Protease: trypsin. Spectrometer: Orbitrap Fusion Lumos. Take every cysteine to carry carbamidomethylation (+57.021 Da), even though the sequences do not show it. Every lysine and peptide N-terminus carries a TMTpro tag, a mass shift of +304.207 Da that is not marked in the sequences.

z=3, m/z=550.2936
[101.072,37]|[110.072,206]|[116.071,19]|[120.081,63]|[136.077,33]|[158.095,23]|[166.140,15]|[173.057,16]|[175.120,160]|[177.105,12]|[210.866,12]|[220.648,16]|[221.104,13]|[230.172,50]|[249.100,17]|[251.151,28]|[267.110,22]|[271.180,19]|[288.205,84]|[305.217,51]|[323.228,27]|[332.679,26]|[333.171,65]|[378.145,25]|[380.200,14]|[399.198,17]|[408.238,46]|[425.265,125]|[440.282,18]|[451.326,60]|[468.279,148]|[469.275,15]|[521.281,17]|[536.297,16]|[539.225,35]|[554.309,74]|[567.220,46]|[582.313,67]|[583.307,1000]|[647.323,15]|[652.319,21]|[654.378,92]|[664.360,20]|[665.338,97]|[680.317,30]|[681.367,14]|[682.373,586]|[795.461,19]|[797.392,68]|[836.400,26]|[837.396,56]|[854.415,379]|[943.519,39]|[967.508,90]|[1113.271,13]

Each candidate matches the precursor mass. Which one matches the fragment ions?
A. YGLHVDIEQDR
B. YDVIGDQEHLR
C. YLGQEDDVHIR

The answer is YDVIGDQEHLR, option B.

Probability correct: 0.99
Matched peaks: 175.12 = y1 +R; 288.21 = y2 +L; 425.27 = y3 +H; 554.31 = y4 +E; 797.39 = y6 +DQ; 399.20 = y6++; 854.42 = y7 +G; 468.28 = b1 +Y; 583.31 = b2 +D; 682.37 = b3 +V; 795.46 = b4 +I; 967.51 = b6 +GD; 158.10 = y1-NH3; 271.18 = y2-NH3; 408.24 = y3-NH3; 536.30 = y4-H2O; 665.34 = y5-NH3; 332.68 = y5-H2O++; 333.17 = y5-NH3++; 836.40 = y7-H2O; 837.40 = y7-NH3; 664.36 = b3-H2O; 440.28 = a1; 654.38 = a3; 173.06 = int GD; 249.10 = int EH-H2O; 251.15 = int HL; 267.11 = int EH; 101.07 = imm(Q); 110.07 = imm(H); 136.08 = imm(Y); 305.22 = intact tag